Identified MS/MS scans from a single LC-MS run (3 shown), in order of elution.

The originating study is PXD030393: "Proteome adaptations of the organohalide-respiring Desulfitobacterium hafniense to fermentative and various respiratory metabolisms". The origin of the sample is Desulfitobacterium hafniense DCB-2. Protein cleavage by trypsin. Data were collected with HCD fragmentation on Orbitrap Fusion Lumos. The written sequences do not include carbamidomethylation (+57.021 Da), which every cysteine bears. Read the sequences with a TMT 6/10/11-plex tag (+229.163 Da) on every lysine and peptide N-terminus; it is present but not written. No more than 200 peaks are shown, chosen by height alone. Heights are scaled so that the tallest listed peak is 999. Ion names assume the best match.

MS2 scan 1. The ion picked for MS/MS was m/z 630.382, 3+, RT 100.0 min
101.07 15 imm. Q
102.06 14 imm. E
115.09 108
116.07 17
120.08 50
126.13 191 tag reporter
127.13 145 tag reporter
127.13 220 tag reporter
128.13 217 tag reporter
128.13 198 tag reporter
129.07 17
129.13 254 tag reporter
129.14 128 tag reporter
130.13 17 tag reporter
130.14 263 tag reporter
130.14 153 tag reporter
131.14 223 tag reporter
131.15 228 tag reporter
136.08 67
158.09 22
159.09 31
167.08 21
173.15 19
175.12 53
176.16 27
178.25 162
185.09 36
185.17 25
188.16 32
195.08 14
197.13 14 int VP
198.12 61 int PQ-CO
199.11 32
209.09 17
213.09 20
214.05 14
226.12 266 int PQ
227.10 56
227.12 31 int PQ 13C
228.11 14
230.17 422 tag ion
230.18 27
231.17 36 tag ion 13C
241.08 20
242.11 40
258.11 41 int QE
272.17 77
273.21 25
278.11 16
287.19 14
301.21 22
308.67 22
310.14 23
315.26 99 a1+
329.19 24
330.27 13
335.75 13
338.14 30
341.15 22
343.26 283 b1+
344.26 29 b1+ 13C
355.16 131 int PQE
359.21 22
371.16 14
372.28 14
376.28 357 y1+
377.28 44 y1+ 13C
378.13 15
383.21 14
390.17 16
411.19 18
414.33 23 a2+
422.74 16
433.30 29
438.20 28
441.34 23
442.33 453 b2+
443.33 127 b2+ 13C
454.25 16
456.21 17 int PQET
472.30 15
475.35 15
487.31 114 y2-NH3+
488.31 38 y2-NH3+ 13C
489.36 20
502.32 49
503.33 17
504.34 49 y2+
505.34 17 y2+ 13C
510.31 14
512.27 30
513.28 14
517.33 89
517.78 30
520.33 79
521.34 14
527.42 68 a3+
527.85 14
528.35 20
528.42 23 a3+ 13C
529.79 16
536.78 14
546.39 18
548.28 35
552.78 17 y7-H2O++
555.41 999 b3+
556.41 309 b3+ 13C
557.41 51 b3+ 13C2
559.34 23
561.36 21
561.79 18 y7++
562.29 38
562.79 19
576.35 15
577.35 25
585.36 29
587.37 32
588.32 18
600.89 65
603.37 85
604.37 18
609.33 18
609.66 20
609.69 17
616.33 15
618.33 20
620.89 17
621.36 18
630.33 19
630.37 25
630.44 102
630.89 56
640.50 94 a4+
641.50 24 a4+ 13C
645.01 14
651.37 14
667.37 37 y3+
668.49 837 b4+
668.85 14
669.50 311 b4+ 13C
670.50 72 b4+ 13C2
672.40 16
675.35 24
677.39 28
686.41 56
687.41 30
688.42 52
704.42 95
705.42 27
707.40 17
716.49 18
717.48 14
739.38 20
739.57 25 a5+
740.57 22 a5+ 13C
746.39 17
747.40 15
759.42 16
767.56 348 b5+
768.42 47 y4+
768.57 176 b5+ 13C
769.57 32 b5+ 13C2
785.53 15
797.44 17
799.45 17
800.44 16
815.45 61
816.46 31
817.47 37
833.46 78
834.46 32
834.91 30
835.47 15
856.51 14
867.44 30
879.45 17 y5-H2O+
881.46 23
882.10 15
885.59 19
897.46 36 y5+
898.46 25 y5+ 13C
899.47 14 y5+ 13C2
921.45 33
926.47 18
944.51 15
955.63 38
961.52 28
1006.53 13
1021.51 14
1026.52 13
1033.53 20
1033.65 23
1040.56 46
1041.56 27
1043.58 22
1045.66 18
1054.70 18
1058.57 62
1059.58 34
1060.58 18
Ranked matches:
* IVLIVPQETM[+31.9898]QK [90%]
Mods: dioxidation on M10; Molecular formula: C79[13C]8H151N17[15N]2O24S; Monoisotopic mass: 1888.1109 Da; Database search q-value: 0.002

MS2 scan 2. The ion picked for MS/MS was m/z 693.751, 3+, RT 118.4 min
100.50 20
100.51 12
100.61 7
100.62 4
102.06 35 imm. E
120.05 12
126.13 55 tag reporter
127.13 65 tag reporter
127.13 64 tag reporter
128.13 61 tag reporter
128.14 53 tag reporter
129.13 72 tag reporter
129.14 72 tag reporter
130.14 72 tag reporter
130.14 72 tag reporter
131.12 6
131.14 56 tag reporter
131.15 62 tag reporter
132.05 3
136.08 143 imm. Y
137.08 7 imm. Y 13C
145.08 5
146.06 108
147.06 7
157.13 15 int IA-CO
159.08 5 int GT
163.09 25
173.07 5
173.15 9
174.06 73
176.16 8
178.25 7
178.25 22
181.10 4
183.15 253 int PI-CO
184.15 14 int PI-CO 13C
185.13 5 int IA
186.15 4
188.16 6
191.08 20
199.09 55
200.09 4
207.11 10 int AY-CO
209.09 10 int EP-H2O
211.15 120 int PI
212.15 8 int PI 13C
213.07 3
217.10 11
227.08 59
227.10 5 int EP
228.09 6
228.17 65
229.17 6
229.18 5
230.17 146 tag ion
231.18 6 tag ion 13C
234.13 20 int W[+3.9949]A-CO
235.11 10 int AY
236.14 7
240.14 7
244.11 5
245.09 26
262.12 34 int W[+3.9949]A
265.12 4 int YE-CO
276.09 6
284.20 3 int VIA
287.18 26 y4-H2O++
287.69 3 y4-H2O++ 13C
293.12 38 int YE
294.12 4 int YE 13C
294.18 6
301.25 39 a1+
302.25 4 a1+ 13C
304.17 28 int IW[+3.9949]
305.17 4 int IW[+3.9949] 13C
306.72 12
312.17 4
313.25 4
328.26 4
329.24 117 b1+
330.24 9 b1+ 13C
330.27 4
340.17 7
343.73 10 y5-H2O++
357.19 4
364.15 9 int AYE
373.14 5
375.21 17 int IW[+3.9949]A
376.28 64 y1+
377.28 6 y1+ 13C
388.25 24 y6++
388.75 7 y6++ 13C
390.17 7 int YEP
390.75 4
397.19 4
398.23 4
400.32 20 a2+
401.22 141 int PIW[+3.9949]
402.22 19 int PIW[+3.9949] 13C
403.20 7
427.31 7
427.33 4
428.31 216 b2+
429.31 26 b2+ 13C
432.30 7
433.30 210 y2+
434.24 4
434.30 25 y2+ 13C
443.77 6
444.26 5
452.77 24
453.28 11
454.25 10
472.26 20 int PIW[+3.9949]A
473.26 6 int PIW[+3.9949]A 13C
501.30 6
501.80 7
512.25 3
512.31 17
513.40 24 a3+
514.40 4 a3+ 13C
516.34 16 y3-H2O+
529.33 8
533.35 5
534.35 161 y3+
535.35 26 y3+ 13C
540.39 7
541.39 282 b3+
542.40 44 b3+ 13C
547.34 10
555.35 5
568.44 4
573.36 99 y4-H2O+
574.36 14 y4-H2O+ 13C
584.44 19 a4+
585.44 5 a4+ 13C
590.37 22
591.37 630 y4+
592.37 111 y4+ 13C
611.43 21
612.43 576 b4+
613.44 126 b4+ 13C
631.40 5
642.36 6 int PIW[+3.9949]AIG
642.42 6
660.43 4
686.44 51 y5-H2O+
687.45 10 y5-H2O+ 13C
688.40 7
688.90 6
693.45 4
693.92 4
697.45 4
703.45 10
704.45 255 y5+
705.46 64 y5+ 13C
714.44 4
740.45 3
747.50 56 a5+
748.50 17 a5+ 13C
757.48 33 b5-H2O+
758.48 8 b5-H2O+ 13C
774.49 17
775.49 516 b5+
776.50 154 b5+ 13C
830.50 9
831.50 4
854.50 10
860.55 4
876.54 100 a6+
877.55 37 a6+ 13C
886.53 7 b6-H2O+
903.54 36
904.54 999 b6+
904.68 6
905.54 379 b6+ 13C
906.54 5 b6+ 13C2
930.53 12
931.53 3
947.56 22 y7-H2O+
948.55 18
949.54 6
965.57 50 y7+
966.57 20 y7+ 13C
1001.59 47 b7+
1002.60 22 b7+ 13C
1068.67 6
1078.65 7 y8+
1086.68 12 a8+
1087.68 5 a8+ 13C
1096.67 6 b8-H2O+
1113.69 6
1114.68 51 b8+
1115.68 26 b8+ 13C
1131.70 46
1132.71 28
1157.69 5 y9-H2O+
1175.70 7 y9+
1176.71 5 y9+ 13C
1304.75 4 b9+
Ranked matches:
* VVIAYEPIW[+3.9949]AIGTGK [85%]
* none of these [15%]
Mods: oxidation to kynurenine on W9; Molecular formula: C93[13C]8H161N19[15N]2O25; Monoisotopic mass: 2078.2182 Da; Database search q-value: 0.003

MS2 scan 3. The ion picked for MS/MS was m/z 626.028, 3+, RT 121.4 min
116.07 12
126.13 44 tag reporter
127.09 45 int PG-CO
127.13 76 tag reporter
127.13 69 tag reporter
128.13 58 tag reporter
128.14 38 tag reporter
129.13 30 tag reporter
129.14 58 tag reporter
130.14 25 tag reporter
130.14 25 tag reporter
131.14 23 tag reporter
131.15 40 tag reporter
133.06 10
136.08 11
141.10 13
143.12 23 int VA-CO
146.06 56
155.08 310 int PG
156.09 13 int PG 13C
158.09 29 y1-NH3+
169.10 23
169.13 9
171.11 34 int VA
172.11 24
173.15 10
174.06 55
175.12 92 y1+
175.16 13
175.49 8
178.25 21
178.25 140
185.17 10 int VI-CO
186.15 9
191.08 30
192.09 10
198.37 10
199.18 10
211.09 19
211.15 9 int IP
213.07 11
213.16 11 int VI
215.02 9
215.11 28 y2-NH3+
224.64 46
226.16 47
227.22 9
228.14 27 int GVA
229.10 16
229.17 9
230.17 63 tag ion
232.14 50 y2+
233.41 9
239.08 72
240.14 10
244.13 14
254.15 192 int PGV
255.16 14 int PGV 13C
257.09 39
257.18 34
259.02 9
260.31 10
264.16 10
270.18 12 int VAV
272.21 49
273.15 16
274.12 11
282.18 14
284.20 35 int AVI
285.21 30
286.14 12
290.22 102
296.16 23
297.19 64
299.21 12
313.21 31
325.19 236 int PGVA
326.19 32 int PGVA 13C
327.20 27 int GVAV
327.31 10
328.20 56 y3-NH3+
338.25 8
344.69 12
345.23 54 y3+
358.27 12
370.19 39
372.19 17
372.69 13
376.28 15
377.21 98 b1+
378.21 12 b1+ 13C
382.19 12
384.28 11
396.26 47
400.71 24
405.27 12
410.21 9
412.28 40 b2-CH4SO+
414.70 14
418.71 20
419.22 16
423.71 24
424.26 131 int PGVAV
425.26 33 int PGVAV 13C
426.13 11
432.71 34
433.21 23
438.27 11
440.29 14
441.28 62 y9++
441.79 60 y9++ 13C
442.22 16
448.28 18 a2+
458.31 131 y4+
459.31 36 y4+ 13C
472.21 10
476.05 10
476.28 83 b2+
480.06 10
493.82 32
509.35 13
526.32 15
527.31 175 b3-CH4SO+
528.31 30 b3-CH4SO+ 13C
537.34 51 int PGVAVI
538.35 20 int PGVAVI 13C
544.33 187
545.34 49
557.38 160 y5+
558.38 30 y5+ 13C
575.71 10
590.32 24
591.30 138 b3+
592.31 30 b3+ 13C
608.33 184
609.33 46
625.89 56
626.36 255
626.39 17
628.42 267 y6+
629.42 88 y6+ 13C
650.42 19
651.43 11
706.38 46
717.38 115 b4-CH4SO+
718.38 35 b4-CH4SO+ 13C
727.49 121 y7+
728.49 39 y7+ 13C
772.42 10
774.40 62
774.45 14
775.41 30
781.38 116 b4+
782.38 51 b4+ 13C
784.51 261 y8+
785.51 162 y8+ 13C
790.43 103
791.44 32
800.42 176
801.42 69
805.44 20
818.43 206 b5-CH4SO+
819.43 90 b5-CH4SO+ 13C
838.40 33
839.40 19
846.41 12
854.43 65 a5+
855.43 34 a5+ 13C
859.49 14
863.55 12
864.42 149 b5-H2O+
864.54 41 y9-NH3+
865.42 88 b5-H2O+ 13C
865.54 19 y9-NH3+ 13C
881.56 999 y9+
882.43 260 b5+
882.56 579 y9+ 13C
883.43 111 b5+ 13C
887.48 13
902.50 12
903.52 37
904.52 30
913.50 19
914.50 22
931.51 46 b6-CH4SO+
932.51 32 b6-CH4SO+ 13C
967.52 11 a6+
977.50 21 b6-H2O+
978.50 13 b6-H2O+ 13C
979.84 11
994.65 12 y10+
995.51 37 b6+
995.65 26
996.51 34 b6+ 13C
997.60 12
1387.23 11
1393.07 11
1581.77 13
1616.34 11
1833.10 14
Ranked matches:
* M[+15.9949]VDW[+3.9949]TIPGVAVILGR [90%]
Mods: oxidation on M1 and oxidation to kynurenine on W4; Molecular formula: C82[13C]4H143N20[15N]O23S; Monoisotopic mass: 1875.0491 Da; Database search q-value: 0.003